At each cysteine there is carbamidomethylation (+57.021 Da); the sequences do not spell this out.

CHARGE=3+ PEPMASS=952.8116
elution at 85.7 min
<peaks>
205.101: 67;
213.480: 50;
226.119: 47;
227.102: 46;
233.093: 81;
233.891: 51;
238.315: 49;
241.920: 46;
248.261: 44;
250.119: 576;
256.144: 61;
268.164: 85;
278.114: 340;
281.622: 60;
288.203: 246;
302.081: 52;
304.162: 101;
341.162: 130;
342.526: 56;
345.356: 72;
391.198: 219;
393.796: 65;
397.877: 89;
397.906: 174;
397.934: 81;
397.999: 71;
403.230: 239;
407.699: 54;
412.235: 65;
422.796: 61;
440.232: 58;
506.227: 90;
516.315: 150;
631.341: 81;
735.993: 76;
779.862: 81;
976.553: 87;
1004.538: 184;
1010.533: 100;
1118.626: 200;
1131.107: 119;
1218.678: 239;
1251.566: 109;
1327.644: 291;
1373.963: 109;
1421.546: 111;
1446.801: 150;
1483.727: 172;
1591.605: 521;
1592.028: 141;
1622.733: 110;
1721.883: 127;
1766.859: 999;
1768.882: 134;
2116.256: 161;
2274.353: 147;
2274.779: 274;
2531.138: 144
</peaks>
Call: NYLDWLTALPWGVTSEEHLDIGQAK - 90%
Modifications: none
Molecular formula: C131H194N32O40
Mass error: -0.0 ppm
Matched intensity: 40%
Neutral mass: 2855.413 Da
Residues the ladder does not order: N1-Y2, W5-L9, P10-W11, G12-V13, T14-E16, E17-L19, G22-K25
Ions assigned: 250.119 (a2); 278.114 (b2); 341.162 (PWG internal); 391.198 (b3); 403.230 (y4); 440.232 (PWGV internal); 506.227 (b4); 516.315 (y5); 631.341 (y6); 1010.533 (y9); 1327.644 (y12); 1483.727 (y14); 1766.859 (y16)

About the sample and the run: organism=Schistosoma mansoni. The sample: material: esophageal fragment; time: adult, 45 days after mouse infection. The peptides result from digestion with trypsin.